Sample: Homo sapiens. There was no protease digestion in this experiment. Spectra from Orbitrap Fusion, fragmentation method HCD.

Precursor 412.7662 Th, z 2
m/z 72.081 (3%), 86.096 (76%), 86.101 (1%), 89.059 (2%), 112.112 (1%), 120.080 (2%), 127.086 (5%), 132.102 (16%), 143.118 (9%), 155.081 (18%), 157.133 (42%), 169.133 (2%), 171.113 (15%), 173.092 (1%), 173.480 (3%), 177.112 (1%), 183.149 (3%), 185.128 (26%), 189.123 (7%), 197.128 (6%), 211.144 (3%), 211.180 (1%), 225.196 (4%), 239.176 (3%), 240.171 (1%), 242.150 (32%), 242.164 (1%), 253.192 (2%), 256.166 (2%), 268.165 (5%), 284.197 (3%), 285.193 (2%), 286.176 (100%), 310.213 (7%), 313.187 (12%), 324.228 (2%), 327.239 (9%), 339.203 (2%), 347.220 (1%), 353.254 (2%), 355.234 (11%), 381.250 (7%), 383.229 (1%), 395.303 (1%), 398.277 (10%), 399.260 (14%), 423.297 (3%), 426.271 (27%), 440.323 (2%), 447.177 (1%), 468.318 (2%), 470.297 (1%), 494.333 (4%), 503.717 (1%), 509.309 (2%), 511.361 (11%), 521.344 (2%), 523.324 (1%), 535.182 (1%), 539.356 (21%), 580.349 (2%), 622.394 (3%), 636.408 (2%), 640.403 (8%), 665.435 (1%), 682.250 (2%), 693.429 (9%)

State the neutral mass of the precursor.
A neutral mass of 823.518 Da follows from (m/z − 1.00728) × 2.

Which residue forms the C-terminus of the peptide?
Leucine or isoleucine, symbol L/I.

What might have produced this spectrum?
ALGLALPGL
Chance of being right: 98%
Other possibilities: nothing close

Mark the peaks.
132.10 is y1, 189.12 is y2, 286.18 is y3, 399.26 is y4, 470.30 is y5, 640.40 is y7, 185.13 is b2, 242.15 is b3, 355.23 is b4, 426.27 is b5, 539.36 is b6, 636.41 is b7, 693.43 is b8, 171.11 is y2-H2O, 268.17 is y3-H2O, 381.25 is y4-H2O, 521.34 is b6-H2O, 157.13 is a2, 327.24 is a4, 398.28 is a5, 511.36 is a6, 665.44 is a8, 127.09 is int. PG-CO, 155.08 is int. PG, 183.15 is int. LP-CO, 211.14 is int. LP, 284.20 is int. LGL, 339.20 is int. ALPG, 86.10 is immonium L/I

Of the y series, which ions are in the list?
y1, y2, y3, y4, y5 and y7.